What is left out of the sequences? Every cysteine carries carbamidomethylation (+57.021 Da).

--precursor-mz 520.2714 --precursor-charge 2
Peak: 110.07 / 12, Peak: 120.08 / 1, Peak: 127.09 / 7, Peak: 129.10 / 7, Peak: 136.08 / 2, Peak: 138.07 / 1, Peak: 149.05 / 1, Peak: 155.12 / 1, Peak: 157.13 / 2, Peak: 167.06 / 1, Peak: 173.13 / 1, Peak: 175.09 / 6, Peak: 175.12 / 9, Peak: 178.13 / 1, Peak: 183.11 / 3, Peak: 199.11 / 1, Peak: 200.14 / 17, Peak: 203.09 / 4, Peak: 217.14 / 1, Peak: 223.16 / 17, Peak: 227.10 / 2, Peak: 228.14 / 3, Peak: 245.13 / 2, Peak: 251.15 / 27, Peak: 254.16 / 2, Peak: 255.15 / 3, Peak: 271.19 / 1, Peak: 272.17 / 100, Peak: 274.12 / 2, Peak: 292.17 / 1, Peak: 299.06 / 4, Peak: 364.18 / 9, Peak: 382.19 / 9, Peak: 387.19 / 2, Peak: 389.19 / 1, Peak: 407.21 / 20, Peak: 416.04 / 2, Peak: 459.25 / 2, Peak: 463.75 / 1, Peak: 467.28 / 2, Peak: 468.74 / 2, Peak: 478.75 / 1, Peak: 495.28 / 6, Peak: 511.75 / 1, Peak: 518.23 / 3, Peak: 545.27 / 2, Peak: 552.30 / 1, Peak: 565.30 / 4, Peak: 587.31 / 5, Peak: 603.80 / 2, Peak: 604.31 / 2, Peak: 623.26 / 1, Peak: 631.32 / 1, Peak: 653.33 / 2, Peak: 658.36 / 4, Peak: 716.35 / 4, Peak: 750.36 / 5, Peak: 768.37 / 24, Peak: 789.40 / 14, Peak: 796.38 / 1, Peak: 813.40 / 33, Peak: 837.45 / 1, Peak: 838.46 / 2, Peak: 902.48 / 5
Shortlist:
#1 HLMIGTDPR (0.99)
Modifications: none
Precursor mass error: +0.2 ppm
Share of listed intensity explained: 61%
Backbone bonds with an ion: 7 of 8
Observed mass: 1038.528 Da
Peak identities: immonium H (110.07), y1 (175.12), int LM-CO (217.14), a2 (223.16), int LM (245.13), b2 (251.15), y2-H2O (254.16), y2-NH3 (255.15), y2 (272.17), b3-H2O (364.18), b3 (382.19), int IGTD (387.19), a4 (467.28), b4 (495.28), y5 (545.27), b5 (552.30), y6 (658.36), b7-H2O (750.36), b7 (768.37), y7 (789.40), y8 (902.48)

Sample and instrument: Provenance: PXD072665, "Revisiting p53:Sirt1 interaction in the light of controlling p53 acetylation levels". The biological source of the sample is Homo sapiens. Recorded for this sample: material: recombinant acetylated p53 with Sirt1; genotype: p53 wild type (tetrameric), acetylated by p300; treatment: Sirt1 deacetylation with NAD+; time: 0 min after Sirt1 addition; extract: ArgC digest. Spectra were acquired by HCD fragmentation.